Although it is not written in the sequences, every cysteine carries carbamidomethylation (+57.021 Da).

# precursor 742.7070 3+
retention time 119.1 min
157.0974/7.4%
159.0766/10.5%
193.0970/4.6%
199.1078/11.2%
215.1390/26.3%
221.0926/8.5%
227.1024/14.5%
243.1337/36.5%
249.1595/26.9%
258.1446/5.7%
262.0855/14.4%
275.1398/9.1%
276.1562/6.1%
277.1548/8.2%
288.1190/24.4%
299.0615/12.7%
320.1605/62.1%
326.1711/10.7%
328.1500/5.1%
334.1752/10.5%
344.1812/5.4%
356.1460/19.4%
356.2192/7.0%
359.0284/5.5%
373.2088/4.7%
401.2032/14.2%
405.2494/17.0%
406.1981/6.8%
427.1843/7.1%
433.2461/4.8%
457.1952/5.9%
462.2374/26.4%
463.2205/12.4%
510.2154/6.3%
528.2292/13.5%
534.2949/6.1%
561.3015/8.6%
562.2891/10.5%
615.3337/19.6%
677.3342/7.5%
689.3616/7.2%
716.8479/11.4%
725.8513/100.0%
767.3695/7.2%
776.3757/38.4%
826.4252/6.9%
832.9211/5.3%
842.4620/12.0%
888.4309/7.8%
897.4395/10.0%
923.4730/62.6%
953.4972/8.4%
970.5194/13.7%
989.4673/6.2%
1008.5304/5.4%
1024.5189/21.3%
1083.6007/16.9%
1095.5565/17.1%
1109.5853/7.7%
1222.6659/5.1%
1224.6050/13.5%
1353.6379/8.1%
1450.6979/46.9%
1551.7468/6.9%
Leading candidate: VGYIEITPEEATPHQVWEK - confident
Formula: C102H152N24O32 | Theoretical neutral mass: 2225.1004 Da | Bond coverage: 16 of 18 | Specificity: one end was not made by the enzyme | Order taken from the database: V1-G2, E18-K19
Assigned peaks: 157.0974 = b2+, 193.0970 = int(GY-CO), 199.1078 = int(TP), 215.1390 = int(IT), 221.0926 = int(GY), 227.1024 = int(PE), 243.1337 = int(IE), 249.1595 = int(YI-CO), 258.1446 = y2-H2O+, 276.1562 = y2+, 277.1548 = int(YI), 320.1605 = b3+, 326.1711 = int(EIT-H2O), 328.1500 = int(TPE), 334.1752 = int(GYI), 344.1812 = int(EIT), 356.1460 = int(PEE), 356.2192 = int(IEI), 405.2494 = a4+, 406.1981 = int(YIE), 427.1843 = int(PEEA), 433.2461 = b4+, 457.1952 = int(TPEE), 462.2374 = y3+, 463.2205 = int(GYIE), 528.2292 = int(PEEAT), 534.2949 = a5+, 561.3015 = y4+, 562.2891 = b5+, 677.3342 = y11++, 689.3616 = y5+, 716.8479 = y12-H2O++, 725.8513 = y12++, 767.3695 = y13-H2O++, 776.3757 = y13++, 826.4252 = y6+, 832.9211 = y14++, 888.4309 = y15-H2O++, 897.4395 = y15++, 923.4730 = y7+, 1024.5189 = y8+, 1095.5565 = y9+, 1224.6050 = y10+, 1353.6379 = y11+, 1450.6979 = y12+, 1551.7468 = y13+

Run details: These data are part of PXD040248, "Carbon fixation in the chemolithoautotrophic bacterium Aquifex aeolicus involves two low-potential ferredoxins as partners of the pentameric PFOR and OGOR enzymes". The sample was sourced from Aquifex aeolicus. Experimental condition: strain: VF5; material: cells; medium: SME mineral medium with thiosulfate under H2/CO2; time: late exponential phase; extract: total protein extract (5% SDS), S-Trap digestion. Proteins were cut into peptides with trypsin. Measured on Q Exactive (HCD).